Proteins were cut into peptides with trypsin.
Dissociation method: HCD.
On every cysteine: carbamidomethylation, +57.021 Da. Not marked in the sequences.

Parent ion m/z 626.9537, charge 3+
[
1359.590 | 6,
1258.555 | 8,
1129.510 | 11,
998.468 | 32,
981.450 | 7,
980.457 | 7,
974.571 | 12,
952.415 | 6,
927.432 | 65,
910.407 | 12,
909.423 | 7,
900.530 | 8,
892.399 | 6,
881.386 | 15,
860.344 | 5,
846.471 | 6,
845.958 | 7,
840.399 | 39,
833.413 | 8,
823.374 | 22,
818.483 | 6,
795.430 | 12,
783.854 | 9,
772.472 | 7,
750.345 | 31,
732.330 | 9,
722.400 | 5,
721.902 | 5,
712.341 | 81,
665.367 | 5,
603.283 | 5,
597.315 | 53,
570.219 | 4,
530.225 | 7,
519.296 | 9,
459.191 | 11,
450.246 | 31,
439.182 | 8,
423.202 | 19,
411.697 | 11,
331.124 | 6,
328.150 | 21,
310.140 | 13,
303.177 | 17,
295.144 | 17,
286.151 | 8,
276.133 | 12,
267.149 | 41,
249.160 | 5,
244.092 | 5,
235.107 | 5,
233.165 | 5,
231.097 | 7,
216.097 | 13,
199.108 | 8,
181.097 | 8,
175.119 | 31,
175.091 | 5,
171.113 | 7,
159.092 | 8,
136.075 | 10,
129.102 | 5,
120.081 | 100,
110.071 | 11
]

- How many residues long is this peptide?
  Its length is 15 residues.

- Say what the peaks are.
  175.119 (y1 +R), 303.177 (y2 +Q), 450.246 (y3 +F), 597.315 (y4 +F), 712.341 (y5 +D), 840.399 (y6 +Q), 927.432 (y7 +S), 998.468 (y8 +A), 1129.510 (y9 +M), 1258.555 (y10 +E), 1359.590 (y11 +T), 295.144 (b2 +FF), 423.202 (b3 +Q), 750.345 (b6 +PTE), 881.386 (b7 +M), 952.415 (b8 +A), 286.151 (y2-17), 823.374 (y6-17), 411.697 (y6-18^2+), 909.423 (y7-18), 910.407 (y7-17), 980.457 (y8-18), 981.450 (y8-17), 783.854 (y13-18^2+), 732.330 (b6-18), 267.149 (a2), 171.113 (int(PT-28)), 181.097 (int(PT-18)), 199.108 (int(PT)), 216.097 (int(SQ)), 231.097 (int(TE)), 244.092 (int(QD)), 276.133 (int(FQ)), 310.140 (int(PTE-18)), 328.150 (int(PTE)), 331.124 (int(SQD)), 459.191 (int(PTEM)), 530.225 (int(PTEMA)), 120.081 (imm(F))

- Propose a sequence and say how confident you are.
  FFQPTEMASQDFFQR, probability 99%